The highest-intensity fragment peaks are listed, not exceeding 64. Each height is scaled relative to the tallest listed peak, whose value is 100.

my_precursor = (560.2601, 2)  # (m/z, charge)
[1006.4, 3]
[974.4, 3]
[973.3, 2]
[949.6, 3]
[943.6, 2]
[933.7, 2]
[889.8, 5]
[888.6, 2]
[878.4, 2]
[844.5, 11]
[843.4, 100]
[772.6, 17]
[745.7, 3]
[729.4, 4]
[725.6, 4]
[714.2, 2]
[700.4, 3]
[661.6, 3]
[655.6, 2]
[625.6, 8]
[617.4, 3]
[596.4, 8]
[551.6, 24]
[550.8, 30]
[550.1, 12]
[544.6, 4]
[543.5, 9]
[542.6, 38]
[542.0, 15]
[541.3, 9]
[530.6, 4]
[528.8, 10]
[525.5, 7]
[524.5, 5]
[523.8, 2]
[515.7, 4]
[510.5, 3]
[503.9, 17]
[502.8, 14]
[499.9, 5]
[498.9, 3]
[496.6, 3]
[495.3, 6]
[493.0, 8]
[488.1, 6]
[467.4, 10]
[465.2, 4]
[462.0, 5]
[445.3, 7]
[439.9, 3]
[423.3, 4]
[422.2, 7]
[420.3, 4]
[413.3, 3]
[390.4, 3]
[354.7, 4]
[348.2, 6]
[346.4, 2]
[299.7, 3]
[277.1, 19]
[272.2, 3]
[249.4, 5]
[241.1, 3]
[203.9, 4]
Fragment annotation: b2 277.1, b3 348.2, a4 467.4, b4 495.3, y10++ 503.9, prec-H2O++ 550.8, y8 772.6, y9 843.4, y9 M+1 844.5, b10 973.3, y10 1006.4
Sequence: IYAM[Oxidation]GGGSYGK (near certain, 99%)
Modified residues: oxidation on M4
Molecular formula: C49H74N12O16S
Monoisotopic mass: 1118.5066 Da
Error: -0.9 ppm
Explained intensity: 42%
Cleavages seen: 5 of 10
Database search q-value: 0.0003
Protein: Gigaxonin (GAN, Q9H2C0)
Precursor neutral mass: 1118.506 Da
Residues the ladder does not order: G5-G10

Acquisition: Species of origin: Homo sapiens. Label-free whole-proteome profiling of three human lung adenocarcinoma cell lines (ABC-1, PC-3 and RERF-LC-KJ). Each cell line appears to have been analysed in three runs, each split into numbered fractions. Experimental condition: strain: PC-3; material: cells; health: lung adenocarcinoma. The protease used was trypsin. The instrument in this experiment was LTQ Orbitrap; ions were fragmented by CID. Fragment tolerance: 0.5 m/z.